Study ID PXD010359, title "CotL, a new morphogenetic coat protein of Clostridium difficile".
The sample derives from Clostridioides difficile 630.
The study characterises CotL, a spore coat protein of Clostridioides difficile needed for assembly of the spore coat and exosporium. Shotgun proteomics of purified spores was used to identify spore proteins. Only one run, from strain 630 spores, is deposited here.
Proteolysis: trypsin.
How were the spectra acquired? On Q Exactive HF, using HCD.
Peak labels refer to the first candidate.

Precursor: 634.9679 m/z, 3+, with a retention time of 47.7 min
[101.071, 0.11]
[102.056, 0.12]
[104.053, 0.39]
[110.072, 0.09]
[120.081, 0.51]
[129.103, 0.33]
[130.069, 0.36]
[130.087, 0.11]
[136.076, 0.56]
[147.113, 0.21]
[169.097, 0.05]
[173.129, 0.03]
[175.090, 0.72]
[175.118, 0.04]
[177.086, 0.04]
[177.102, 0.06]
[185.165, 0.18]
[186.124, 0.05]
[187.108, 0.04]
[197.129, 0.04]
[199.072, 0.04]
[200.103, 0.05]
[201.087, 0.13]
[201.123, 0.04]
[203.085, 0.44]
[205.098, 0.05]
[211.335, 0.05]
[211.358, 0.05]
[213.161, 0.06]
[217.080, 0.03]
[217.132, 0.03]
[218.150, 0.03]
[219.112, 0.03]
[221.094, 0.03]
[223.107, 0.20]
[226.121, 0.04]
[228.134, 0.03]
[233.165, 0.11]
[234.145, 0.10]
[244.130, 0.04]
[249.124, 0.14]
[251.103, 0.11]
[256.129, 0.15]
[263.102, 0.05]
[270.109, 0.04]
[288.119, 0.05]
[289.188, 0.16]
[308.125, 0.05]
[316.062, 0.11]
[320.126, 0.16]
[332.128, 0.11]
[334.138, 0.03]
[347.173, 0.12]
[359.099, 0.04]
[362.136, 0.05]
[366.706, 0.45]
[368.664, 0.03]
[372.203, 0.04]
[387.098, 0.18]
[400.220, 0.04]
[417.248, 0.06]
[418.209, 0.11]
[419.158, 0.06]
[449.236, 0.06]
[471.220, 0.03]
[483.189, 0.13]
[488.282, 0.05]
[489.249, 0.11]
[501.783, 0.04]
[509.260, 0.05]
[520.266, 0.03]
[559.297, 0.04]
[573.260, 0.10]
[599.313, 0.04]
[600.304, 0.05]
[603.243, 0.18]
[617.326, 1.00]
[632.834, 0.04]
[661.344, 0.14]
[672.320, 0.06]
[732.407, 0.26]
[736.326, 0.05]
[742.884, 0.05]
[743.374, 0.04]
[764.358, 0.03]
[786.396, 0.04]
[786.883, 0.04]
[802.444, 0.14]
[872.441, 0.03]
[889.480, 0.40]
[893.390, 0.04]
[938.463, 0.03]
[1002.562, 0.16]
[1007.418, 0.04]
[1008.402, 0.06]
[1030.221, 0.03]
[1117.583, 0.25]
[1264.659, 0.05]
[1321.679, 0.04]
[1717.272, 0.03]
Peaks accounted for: 147.113 -> y1 +K, 234.145 -> y2 +S, 449.236 -> y4 +TN, 520.266 -> y5 +A, 617.326 -> y6 +P, 802.444 -> y7 +K[+57.0215], 889.480 -> y8 +S, 1002.562 -> y9 +I, 501.783 -> y9++, 1117.583 -> y10 +D, 559.297 -> y10++, 1264.659 -> y11 +F, 632.834 -> y11++, 1321.679 -> y12 +G, 661.344 -> y12++, 742.884 -> y13++ +Y, 786.396 -> y14++ +S, 203.085 -> b2 +MA, 332.128 -> b3 +E, 419.158 -> b4 +S, 129.103 -> y1-H2O, 130.087 -> y1-NH3, 599.313 -> y6-H2O, 600.304 -> y6-NH3, 872.441 -> y8-NH3, 175.090 -> a2, 169.097 -> int. PA, 173.129 -> int. IS-CO, 177.102 -> int. GF-CO, 199.072 -> int. ES-H2O, 201.087 -> int. AE, 201.123 -> int. IS, 205.098 -> int. GF, 217.080 -> int. ES, 221.094 -> int. YG, 223.107 -> int. SY-CO, 251.103 -> int. SY, 263.102 -> int. FD, 270.109 -> int. AES-H2O, 288.119 -> int. AES, 308.125 -> int. SYG, 320.126 -> int. GFD, 471.220 -> int. PATNS, 483.189 -> int. YGFD, 102.056 -> imm. E, 104.053 -> imm. M, 120.081 -> imm. F, 136.076 -> imm. Y
Putative IDs:
  MAESYGFDISK[+57.0215]PATNSK - highly likely
Mass error: -0.6 ppm; Matched intensity: 63%; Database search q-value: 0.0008; Protein: Formate acetyltransferase (plfB, Q189V5); Measured neutral mass: 1901.882 Da; Order not shown by the fragments: M1-A2, T14-N15